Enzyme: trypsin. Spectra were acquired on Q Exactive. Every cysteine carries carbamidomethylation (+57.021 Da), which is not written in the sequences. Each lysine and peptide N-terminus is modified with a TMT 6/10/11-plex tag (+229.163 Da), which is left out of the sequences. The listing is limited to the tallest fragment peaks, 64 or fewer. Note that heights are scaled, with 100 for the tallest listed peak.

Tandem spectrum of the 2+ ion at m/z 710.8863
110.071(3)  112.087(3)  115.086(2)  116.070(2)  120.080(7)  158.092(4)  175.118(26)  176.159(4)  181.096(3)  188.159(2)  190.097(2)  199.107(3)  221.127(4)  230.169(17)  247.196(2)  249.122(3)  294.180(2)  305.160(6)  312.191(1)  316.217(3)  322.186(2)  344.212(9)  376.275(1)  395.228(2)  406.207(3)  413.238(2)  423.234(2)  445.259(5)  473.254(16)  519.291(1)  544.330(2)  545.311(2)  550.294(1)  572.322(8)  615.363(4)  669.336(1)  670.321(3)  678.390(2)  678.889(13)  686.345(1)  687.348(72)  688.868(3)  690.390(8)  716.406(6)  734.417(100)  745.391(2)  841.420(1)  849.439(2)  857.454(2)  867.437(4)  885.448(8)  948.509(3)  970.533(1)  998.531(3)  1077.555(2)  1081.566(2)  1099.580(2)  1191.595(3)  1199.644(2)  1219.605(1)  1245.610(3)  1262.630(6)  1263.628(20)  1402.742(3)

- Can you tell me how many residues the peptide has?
  Residue count: 10.

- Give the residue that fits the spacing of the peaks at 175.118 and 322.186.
  A gap of 147.068 fits phenylalanine (F), residue mass 147.068.

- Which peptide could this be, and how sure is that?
  #1 NEVDPTLTFR - 99%

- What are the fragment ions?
  y1 +R 175.118; y2 +F 322.186; y3 +T 423.234; y6 +PTL 734.417; y7 +D 849.439; y8 +V 948.509; y9 +E 1077.555; b1 +N 344.212; b2 +E 473.254; b3 +V 572.322; b4 +D 687.348; b6 +PT 885.448; b7 +L 998.531; b8 +T 1099.580; y1-NH3 158.092; y2-NH3 305.160; y3-NH3 406.207; y4-NH3 519.291; y6-H2O 716.406; b4-H2O 669.336; b4-NH3 670.321; b6-H2O 867.437; b8-H2O 1081.566; a1 316.217; a2 445.259; a3 544.330; a6 857.454; a7 970.533; internal-PT-H2O 181.096; internal-PT 199.107; internal-TF-CO 221.127; internal-TF 249.122; internal-PTL-H2O 294.180; internal-PTL 312.191; internal-PTLT 413.238; imm. R-NH3 112.087; imm. F 120.080; cleaved tag 230.169

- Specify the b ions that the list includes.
  b1, b2, b3, b4, b6, b7 and b8.

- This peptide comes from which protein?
  Succinate dehydrogenase [ubiquinone] iron-sulfur subunit, mitochondrial (NEMVEDRAFT_v1g181975, A7RU24), residues 83 to 92; the same sequence is also encoded elsewhere (other genes: 1).

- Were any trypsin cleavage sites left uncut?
  Count: 0.

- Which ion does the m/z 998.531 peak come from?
  The signal at m/z 998.531 is annotated b7: the first 7 residues (NEVDPTL), charge 1+.